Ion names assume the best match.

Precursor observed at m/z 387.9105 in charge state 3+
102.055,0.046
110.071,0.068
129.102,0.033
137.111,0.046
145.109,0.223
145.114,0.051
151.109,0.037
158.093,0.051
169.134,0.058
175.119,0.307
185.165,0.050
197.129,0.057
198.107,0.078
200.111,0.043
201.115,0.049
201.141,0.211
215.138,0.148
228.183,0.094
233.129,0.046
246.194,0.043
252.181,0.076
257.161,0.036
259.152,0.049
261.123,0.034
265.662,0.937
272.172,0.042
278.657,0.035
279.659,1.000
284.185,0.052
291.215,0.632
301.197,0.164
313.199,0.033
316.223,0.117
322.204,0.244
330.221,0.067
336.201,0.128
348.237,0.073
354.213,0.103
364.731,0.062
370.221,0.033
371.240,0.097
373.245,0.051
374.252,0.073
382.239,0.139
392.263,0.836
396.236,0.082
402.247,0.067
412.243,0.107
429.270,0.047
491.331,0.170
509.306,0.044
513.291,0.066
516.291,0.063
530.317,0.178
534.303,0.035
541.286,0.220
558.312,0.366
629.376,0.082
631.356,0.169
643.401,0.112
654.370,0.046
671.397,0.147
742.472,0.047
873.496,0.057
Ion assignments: 291.215 y1+, 392.263 y2+, 491.331 y3+, 151.109 b1++, 429.270 b2+, 215.138 b2++, 558.312 b3+, 279.659 b3++, 671.397 b4+, 336.201 b4++, 374.252 y2-H2O+, 412.243 b2-NH3+, 541.286 b3-NH3+, 654.370 b4-NH3+, 530.317 a3+, 643.401 a4+, 382.239 precursor-NH3+++, 102.055 imm. E, 145.109 tag ion
Peptide candidates:
  (itraq4)-RQELVTK(itraq4) (almost certain, 99%)
Modified residues: an iTRAQ 4-plex tag on the N-terminus and an iTRAQ 4-plex tag on K7
Elemental formula: C45[13C]6H92N14[15N]2O14
Calculated monoisotopic mass: 1160.7121 Da
Precursor error: -2.1 ppm
Intensity explained: 52%
Cleavages seen: 6 of 6
Protein's organism: Mus musculus
Residues whose order the peaks leave open: none

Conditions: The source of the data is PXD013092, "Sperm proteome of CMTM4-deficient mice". Taxonomy: Mus musculus. Cmtm4 knockout mice made by CRISPR-Cas9 show male infertility. Sperm proteins from pooled knockout and wild-type mice were compared by iTRAQ-labelled quantitative proteomics. Sample details: material: sperm; itraq mix: Cmtm4 knockout and wild type. Digestion of the proteins employed trypsin. The instrument used was Q Exactive.